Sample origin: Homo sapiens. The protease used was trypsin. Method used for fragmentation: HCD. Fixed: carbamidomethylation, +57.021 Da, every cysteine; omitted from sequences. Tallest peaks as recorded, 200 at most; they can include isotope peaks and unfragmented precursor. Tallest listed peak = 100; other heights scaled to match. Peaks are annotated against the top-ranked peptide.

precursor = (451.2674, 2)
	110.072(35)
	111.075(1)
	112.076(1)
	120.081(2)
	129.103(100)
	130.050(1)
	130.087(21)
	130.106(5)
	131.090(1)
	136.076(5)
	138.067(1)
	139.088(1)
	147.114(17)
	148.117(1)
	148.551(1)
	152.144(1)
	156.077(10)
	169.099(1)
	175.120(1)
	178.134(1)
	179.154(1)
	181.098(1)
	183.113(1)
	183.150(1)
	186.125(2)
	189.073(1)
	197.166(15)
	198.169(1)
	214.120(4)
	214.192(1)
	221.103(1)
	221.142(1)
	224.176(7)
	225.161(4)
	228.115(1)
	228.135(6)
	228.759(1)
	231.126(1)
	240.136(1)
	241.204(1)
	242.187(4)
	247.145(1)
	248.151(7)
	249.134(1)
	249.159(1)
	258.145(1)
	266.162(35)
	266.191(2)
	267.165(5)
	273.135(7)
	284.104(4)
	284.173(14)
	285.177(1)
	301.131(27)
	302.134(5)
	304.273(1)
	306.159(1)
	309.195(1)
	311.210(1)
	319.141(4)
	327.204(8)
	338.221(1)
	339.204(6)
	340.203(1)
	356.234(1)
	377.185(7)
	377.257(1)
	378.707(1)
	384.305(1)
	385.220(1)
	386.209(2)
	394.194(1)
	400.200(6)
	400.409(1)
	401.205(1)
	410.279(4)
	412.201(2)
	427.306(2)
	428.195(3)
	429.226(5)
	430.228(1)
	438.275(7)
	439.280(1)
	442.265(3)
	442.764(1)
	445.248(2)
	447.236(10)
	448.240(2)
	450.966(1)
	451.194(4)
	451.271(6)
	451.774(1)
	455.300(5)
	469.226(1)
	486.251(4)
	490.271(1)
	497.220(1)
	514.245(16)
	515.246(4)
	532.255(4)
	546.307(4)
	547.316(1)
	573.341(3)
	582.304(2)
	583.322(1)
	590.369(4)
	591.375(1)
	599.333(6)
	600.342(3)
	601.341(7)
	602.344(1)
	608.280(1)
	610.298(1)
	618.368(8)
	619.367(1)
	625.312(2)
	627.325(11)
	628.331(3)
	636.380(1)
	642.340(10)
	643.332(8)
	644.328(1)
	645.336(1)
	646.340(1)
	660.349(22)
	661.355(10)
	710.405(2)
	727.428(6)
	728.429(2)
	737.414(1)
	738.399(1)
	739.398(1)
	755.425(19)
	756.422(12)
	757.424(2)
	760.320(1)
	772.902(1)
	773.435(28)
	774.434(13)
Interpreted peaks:
- 110.07: immonium H
- 111.08: immonium H iso1
- 129.10: y1-H2O+
- 130.09: y1-NH3+
- 130.11: y1-H2O+ iso1
- 131.09: y1-NH3+ iso1
- 136.08: immonium Y
- 147.11: y1+
- 148.12: y1+ iso1
- 186.13: NV-CO internal
- 214.12: NV internal
- 214.19: a2+
- 224.18: b2-H2O+
- 225.16: b2-NH3+
- 228.14: LN internal
- 242.19: b2+
- 266.16: y2-H2O+
- 267.17: y2-H2O+ iso1
- 273.14: YH-CO internal
- 284.17: y2+
- 285.18: y2+ iso1
- 301.13: YH internal
- 302.13: YH internal iso1
- 327.20: LNV internal
- 338.22: b3-H2O+
- 339.20: b3-NH3+
- 356.23: b3+
- 377.19: NVY internal
- 378.71: y6-NH3++
- 400.20: VYH internal
- 401.21: VYH internal iso1
- 427.31: a4+
- 429.23: y3-H2O+
- 430.23: y3-H2O+ iso1
- 438.28: b4-NH3+
- 439.28: b4-NH3+ iso1
- 442.27: p-H2O++
- 442.76: p-H2O++ iso1
- 447.24: y3+
- 448.24: y3+ iso1
- 451.27: p++
- 451.77: p++ iso1
- 455.30: b4+
- 490.27: LNVY internal
- 514.25: NVYH internal
- 515.25: NVYH internal iso1
- 546.31: y4+
- 590.37: a5+
- 591.38: a5+ iso1
- 601.34: b5-NH3+
- 602.34: b5-NH3+ iso1
- 618.37: b5+
- 619.37: b5+ iso1
- 660.35: y5+
- 661.36: y5+ iso1
- 727.43: a6+
- 728.43: a6+ iso1
- 737.41: b6-H2O+
- 738.40: b6-NH3+
- 739.40: b6-NH3+ iso1
- 755.43: b6+
- 756.42: b6+ iso1
- 757.42: b6+ iso2
- 773.44: y6+
- 774.43: y6+ iso1
Top hit: KLNVYHK (confidence 99%)
Modified residues: none
Formula: C42H68N12O10
Calculated mass: 900.5181 Da
Share of listed intensity explained: 77%
Backbone bonds with an ion: 6 of 6
Source protein: NMDA receptor synaptonuclear signaling and neuronal migration factor (NSMF, Q6X4W1)
Position in protein: 394-400
Residues the ladder does not order: none